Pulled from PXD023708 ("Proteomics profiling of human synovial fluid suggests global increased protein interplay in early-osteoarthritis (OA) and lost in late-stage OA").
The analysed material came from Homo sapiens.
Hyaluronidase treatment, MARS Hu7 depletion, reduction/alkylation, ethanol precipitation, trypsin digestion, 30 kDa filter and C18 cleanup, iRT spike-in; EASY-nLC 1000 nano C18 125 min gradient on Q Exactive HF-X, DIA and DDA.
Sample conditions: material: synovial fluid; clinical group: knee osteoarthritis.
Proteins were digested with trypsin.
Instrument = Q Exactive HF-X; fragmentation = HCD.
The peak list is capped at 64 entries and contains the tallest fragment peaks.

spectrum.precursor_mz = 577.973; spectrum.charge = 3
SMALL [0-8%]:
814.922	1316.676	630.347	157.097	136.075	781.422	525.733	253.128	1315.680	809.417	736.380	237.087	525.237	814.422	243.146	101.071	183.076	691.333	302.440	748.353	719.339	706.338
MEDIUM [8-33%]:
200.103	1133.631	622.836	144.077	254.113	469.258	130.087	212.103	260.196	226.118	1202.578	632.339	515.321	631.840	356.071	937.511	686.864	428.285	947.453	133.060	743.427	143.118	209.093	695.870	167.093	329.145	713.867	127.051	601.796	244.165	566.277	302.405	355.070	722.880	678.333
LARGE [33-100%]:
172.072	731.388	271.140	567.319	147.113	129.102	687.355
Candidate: NGVAQEPVH[+57.0215]LDSPAIK
Confidence: 0.90
Close rivals: none found
Modifications: carbamidomethylation on H9
Monoisotopic mass: 1730.8951 Da
Bonds covered: 12 of 15
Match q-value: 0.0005
Protein: Alpha-1B-glycoprotein (A1BG, P04217)
Protein positions: 63-78
Measured neutral mass: 1730.897 Da
Labelled peaks: 101.07 = imm(Q) | 129.10 = y1-18 | 130.09 = y1-17 | 144.08 = a2 | 147.11 = y1 | 157.10 = GV internal | 172.07 = b2 | 200.10 = AQ internal | 243.15 = a3 | 253.13 = b3-18 | 254.11 = b3-17 | 260.20 = y2 | 271.14 = b3 | 329.15 = AQE internal | 428.29 = y4 | 469.26 = y8^2 | 515.32 = y5 | 567.32 = y10^2 | 622.84 = y11-18^2 | 630.35 = y6 | 631.84 = y11^2 | 632.34 = y11^2 iso1 | 686.86 = y12-18^2 | 687.36 = y12-17^2 | 695.87 = y12^2 | 722.88 = y13-17^2 | 731.39 = y13^2 | 743.43 = y7 | 937.51 = y8 | 1133.63 = y10